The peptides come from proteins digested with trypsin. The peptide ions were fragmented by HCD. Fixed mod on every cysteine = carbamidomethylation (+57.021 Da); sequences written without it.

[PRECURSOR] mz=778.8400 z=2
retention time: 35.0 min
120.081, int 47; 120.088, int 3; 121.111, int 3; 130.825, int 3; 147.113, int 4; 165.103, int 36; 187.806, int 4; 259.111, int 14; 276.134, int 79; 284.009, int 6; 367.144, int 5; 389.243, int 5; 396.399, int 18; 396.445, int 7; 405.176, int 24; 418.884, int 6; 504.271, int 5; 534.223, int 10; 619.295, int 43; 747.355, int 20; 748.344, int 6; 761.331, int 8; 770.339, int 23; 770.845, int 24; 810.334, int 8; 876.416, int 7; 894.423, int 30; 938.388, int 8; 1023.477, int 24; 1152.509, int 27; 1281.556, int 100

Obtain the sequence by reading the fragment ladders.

The precursor appears at m/z 778.8400 with charge 2+; its neutral mass is 1555.665 Da.

Start at 19.018 (water plus a proton) and follow the y series from the C-terminus:
y1 147.113: +128.095 = K
y3 389.243: +242.130 = tentatively E + L/I, or K + N, order unknown
y4 504.271: +115.028 = D
y5 619.295: +115.024 = possibly D
y6 747.355: +128.060 = Q
y7 894.423: +147.068 = F
y8 1023.477: +129.054 = E
y9 1152.509: +129.032 = E
y10 1281.556: +129.047 = E
From the last y ion up to MH+: 275.12 = tentatively F + Q, or K + M(+15.99), order unknown

Starting from a proton (1.007), the b series reads from the N-terminus:
b2 276.134: +275.127 = tentatively F + Q, or K + M(+15.99), order unknown
b3 405.176: +129.042 = E
b4 534.223: +129.047 = E
b6 810.334: +276.111 = tentatively E + F, order unknown
b7 938.388: +128.054 = Q

Partial sequence: [275.127 Da]EEEFQ[115.024 Da]D[242.130 Da]K.

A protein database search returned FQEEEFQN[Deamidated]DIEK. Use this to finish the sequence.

275.127: FQ, 275.127 by calculation
115.024: N[Deamidated], 115.027 by calculation
242.130: IE, 242.127 by calculation
The peptide's calculated mass is 1555.668 Da.

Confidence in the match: very likely, 85%
Fragment annotation: [(147.113, "y1"), (389.243, "y3"), (504.271, "y4"), (619.295, "y5"), (747.355, "y6"), (894.423, "y7"), (1023.477, "y8"), (1152.509, "y9"), (1281.556, "y10"), (276.134, "b2"), (405.176, "b3"), (534.223, "b4"), (810.334, "b6"), (938.388, "b7"), (876.416, "y7-H2O"), (259.111, "b2-NH3"), (770.339, "p-NH3++"), (120.081, "imm. F"), (770.845, "p-NH3++ isotope")]